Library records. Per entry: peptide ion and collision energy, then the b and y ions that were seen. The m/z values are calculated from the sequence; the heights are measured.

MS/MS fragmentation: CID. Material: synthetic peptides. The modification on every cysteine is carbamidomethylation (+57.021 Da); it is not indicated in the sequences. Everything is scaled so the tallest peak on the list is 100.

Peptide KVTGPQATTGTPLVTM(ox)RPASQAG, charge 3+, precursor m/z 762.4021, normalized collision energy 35
228.171	1	b2+
242.150	1	b5++
275.135	2	y3+
306.179	1	b6++
329.218	5	b3+
362.167	5	y4+
386.240	3	b4+
392.222	1	b8++
417.200	2	y8++
433.204	1	y5+
467.724	7	y9++
471.256	5	b10++
483.293	7	b5+
517.258	7	y10++
521.780	7	b11++
530.257	34	y6+
570.306	8	b12++
611.351	6	b6+
622.327	45	y12++
626.848	16	b13++
676.383	39	b14++
682.388	5	b7+
686.358	22	y7+
726.906	23	b15++
783.436	4	b8+
800.424	10	b16++
802.409	4	y16++
833.393	13	y8+
837.928	2	y17++
878.475	100	b17++
884.484	3	b9+
927.001	2	b18++
934.441	38	y9+
941.505	3	b10+
950.483	1	y19++
962.520	45	b19++
978.994	1	y20++
1006.036	34	b20++
1029.518	3	y21++
1033.510	13	y10+
1042.553	27	b11+
1070.065	42	b21++
1105.583	1	b22++
1139.605	1	b12+
1146.594	2	y11+
1243.646	7	y12+
1252.690	4	b13+
1344.694	1	y13+
1351.758	3	b14+
1401.715	1	y14+
1452.806	1	b15+

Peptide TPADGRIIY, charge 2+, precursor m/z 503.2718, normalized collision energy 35
182.081	17	y1+
199.108	14	b2+
270.145	9	b3+
295.165	5	y2+
299.651	3	b6++
311.190	1	y5++
356.193	16	b7++
368.703	1	y6++
385.172	12	b4+
404.222	13	y7++
408.249	1	y3+
412.735	79	b8++
442.193	1	b5+
452.748	100	y8++
564.350	1	y4+
598.294	3	b6+
621.372	18	y5+
711.378	17	b7+
736.399	25	y6+
807.436	39	y7+
824.462	30	b8+
904.489	2	y8+

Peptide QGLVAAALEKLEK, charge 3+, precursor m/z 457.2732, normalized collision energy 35
147.113	5	y1+
186.087	1	b2+
195.123	1	y3++
259.171	4	y4++
276.155	2	y2+
299.171	2	b3+
323.692	4	y5++
380.234	18	y6++
389.239	7	y3+
398.240	2	b4+
415.753	20	y7++
469.277	1	b5+
486.790	100	y9++
491.290	1	b10++
517.334	8	y4+
536.324	34	y10++
540.314	2	b6+
547.832	1	b11++
611.351	2	b7+
612.353	12	b12++
621.377	5	y12++
646.377	17	y5+
724.435	1	b8+
759.461	10	y6+
830.498	3	y7+
853.478	1	b9+
901.535	1	y8+
972.572	1	y9+
981.573	1	b10+
1071.641	1	y10+

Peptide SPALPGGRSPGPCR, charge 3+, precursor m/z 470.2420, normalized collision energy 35
168.078	1	y2++
175.119	2	y1+
185.092	4	b2+
216.605	1	y3++
245.116	1	y4++
256.129	12	b3+
293.642	1	y5++
335.150	1	y2+
337.158	1	y6++
369.213	25	b4+
412.225	4	b9++
415.208	5	y7++
432.202	4	y3+
443.719	2	y8++
460.751	100	b10++
472.230	1	y9++
489.224	1	y4+
489.262	1	b11++
520.756	97	y10++
537.788	1	b12++
577.298	12	y11++
580.309	2	b7+
586.277	1	y5+
612.817	12	y12++
661.343	2	y13++
673.309	1	y6+
736.410	1	b8+
823.442	1	b9+
920.495	1	b10+
943.453	1	y9+
1321.679	1	y13+

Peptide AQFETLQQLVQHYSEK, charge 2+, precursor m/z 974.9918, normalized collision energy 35
276.155	2	y2+
347.171	5	b3+
363.187	29	y3+
476.214	5	b4+
502.264	1	y8++
526.251	51	y4+
566.293	2	y9++
577.262	8	b5+
630.323	2	y10++
663.310	93	y5+
686.865	3	y11++
690.346	20	b6+
712.370	4	b12++
737.388	28	y12++
791.368	92	y6+
793.902	14	b13++
801.910	23	y13++
818.404	16	b7+
837.418	6	b14++
875.444	95	y14++
890.437	100	y7+
901.939	6	b15++
939.473	6	y15++
946.463	21	b8+
1003.521	72	y8+
1059.547	38	b9+
1131.579	59	y9+
1158.615	36	b10+
1259.638	61	y10+
1286.674	13	b11+
1372.722	34	y11+
1423.733	31	b12+
1473.770	31	y12+
1586.796	37	b13+
1602.812	8	y13+
1673.828	11	b14+
1749.881	8	y14+
1802.871	8	b15+